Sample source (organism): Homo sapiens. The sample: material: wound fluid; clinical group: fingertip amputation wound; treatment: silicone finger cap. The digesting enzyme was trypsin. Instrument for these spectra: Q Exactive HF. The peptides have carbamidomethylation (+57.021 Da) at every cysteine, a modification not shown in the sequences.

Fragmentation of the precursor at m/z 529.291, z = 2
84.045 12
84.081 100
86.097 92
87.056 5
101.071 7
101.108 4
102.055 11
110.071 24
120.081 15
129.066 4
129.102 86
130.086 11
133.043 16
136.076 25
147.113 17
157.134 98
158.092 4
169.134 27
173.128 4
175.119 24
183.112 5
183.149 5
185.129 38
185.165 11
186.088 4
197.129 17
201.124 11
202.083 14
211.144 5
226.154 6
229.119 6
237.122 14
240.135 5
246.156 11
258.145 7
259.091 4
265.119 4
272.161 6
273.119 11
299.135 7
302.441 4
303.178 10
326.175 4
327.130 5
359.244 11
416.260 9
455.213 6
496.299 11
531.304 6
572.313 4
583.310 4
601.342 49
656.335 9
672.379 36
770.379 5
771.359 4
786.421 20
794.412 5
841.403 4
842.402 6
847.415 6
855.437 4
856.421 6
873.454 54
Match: ALSNAANLQR
ID confidence: near certain
Observed mass: 1056.567 Da
Stretches of unproven order: A1-L2, A6-N7
Assignments: 84.045 (Imm-Q-NH3), 86.097 (Imm-L/I), 87.056 (Imm-N), 101.071 (Imm-Q), 157.134 (a(2)), 158.092 (y(1)-NH3), 173.128 (int LS-CO), 175.119 (y(1)), 183.112 (int LS-H2O), 185.129 (b(2)), 186.088 (int NA), 201.124 (int LS), 202.083 (int SN), 272.161 (b(3)), 273.119 (int SNA), 303.178 (y(2)), 416.260 (y(3)), 601.342 (y(5)), 672.379 (y(6)), 786.421 (y(7)), 855.437 (y(8)-H2O), 856.421 (y(8)-NH3), 873.454 (y(8))